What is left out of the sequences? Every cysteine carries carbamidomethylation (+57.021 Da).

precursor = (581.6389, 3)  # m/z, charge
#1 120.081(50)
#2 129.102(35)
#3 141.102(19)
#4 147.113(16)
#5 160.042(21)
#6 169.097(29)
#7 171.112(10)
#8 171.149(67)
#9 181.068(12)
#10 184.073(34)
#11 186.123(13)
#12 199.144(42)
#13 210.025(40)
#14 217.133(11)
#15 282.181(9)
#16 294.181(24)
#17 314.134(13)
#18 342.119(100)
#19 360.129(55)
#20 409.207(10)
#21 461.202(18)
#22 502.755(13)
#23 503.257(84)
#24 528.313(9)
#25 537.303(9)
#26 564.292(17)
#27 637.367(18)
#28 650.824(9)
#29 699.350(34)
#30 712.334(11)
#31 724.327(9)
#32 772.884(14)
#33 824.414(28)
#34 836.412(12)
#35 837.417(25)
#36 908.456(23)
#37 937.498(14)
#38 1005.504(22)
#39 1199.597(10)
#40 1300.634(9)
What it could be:
#1 VVFPTDFITADKFDK (98%)
Mods: none | Elemental formula: C83H123N17O24 | Mass error: +1.3 ppm | Explained intensity: 38% | Source protein: Phosphoglycerate kinase (A0A0F7SEK8) | Protein positions: 281-295 | Protein's organism: Phaffia rhodozyma | Residues whose order the peaks leave open: D6-F7, T9-D11, F13-D14
Annotated peaks: 120.08 = immonium F | 129.10 = y1-18 | 147.11 = y1 | 171.15 = a2 | 199.14 = b2 | 314.13 = internal-PTD | 409.21 = y3 | 461.20 = internal-FPTD | 537.30 = y4 | 650.82 = y11^2 | 699.35 = y12^2 | 772.88 = y13^2 | 824.41 = y7 | 937.50 = y8 | 1199.60 = y10 | 1300.63 = y11

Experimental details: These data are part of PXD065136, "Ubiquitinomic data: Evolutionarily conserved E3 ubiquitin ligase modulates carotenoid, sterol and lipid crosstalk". The sample was sourced from Phaffia rhodozyma. Conditions of this sample: strain: CBS 6938; material: cells; time: 12 h culture; extract: K-ε-GG ubiquitin remnant peptide enrichment. Protease for the digest: trypsin. Spectra were acquired by HCD fragmentation; the instrument was Q Exactive HF-X.